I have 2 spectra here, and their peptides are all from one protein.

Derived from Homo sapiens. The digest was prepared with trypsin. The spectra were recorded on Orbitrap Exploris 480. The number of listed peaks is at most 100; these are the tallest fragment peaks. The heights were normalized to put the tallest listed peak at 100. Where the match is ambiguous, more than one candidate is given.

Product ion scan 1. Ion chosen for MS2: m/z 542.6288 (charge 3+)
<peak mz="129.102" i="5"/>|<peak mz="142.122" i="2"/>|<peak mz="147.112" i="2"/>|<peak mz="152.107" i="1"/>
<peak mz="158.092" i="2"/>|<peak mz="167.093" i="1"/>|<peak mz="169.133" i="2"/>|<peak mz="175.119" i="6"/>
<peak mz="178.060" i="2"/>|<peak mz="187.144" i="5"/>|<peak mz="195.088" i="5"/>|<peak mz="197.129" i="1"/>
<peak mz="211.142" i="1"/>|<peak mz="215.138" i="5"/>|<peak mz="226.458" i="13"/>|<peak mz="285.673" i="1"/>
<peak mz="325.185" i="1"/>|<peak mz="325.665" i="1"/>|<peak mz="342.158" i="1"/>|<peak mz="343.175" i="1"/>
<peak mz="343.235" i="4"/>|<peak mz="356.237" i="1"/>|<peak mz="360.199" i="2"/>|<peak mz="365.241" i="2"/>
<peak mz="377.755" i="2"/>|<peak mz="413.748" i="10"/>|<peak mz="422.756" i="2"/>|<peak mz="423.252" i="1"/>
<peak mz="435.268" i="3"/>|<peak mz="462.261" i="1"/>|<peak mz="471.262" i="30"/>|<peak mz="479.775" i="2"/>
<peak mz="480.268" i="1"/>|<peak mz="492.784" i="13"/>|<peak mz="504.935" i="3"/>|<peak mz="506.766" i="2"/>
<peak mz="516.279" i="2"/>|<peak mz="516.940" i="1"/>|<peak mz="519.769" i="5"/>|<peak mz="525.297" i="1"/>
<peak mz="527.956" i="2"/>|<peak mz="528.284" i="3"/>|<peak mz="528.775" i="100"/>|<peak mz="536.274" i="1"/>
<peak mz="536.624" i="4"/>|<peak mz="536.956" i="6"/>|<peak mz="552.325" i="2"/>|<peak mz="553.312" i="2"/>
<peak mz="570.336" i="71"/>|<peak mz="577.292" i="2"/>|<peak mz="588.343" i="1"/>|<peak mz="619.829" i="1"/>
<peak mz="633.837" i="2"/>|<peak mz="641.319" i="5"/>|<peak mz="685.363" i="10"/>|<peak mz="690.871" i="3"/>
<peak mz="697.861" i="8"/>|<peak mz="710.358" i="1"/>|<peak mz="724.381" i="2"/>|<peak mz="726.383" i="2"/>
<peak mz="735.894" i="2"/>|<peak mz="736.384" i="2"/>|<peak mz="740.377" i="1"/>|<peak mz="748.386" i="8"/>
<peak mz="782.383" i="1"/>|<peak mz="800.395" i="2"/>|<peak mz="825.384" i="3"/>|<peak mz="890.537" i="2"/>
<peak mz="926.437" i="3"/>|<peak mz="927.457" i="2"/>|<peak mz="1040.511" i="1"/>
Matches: {"LTLARRDDDPLNAR": "99%"}
Fragment annotation: 158.09 [y1-NH3], 175.12 [y1], 187.14 [a2], 197.13 [b2-H2O], 211.14 [internal PL], 215.14 [b2], 285.67 [y5 2+], 325.19 [internal PLN], 343.18 [y3-NH3], 356.24 [b6 2+], 360.20 [y3], 413.75 [b7 2+], 462.26 [b8-H2O 2+], 471.26 [b8 2+], 504.94 [y13 3+], 519.77 [b9-H2O 2+], 528.78 [b9 2+], 536.62 [precursor-H2O 3+], 536.96 [precursor-NH3 3+], 553.31 [y5-NH3], 570.34 [y5], 633.84 [b11 2+], 641.32 [y11-NH3 2+], 685.36 [y6], 690.87 [b12 2+], 697.86 [y12-NH3 2+], 726.38 [b13 2+], 748.39 [y13-NH3 2+], 782.38 [y7-H2O], 800.40 [y7]

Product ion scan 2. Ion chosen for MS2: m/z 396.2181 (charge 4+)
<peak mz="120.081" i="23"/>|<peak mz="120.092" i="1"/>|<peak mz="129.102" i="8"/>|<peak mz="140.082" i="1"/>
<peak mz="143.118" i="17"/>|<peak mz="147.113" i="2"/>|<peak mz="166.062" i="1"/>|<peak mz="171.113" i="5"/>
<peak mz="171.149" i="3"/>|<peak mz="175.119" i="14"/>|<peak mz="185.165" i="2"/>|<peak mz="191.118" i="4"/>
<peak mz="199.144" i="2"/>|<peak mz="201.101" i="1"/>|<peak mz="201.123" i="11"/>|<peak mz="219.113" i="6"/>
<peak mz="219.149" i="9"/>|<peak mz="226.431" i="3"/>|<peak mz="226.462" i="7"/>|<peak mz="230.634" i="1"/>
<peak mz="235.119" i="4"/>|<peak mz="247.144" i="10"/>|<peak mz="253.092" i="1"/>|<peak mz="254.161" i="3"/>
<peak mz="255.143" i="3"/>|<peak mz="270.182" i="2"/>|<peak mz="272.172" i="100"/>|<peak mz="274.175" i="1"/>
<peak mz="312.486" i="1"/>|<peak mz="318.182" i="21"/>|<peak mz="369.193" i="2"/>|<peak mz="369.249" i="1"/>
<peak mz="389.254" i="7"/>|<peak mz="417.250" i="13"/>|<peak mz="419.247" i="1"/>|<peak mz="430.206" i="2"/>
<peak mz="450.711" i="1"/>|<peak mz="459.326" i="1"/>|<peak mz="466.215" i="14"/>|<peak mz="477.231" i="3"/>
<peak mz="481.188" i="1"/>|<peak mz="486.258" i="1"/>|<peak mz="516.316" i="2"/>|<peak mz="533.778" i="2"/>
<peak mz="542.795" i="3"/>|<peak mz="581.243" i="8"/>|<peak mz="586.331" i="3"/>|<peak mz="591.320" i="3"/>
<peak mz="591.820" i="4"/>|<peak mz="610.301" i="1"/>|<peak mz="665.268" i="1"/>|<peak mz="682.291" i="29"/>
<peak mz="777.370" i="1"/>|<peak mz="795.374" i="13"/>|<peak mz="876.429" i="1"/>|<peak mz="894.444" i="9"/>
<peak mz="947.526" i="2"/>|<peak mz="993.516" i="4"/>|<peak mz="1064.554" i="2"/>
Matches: {"VFAVVITDGRHDPR": "99%"}
Fragment annotation: 120.08 [immonium F], 143.12 [internal AV-CO], 171.11 [internal AV], 171.15 [internal VV-CO], 175.12 [y1], 191.12 [internal FA-CO], 199.14 [internal VV], 219.11 [internal FA], 219.15 [a2], 247.14 [b2], 253.09 [internal HD], 254.16 [y2-H2O], 255.14 [y2-NH3], 270.18 [internal AVV], 272.17 [y2], 318.18 [b3], 369.19 [y6 2+], 389.25 [a4], 417.25 [b4], 430.21 [internal TDGR], 466.22 [internal DGRH], 477.23 [y8 2+], 516.32 [b5], 533.78 [y9 2+]

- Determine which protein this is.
  Collagen alpha-2(VI) chain (COL6A2, P12110).

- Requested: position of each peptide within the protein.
  VFAVVITDGRHDPR (725-738), LTLARRDDDPLNAR (863-876).

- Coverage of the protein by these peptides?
  Sequence coverage: 28/1019 residues, 3%.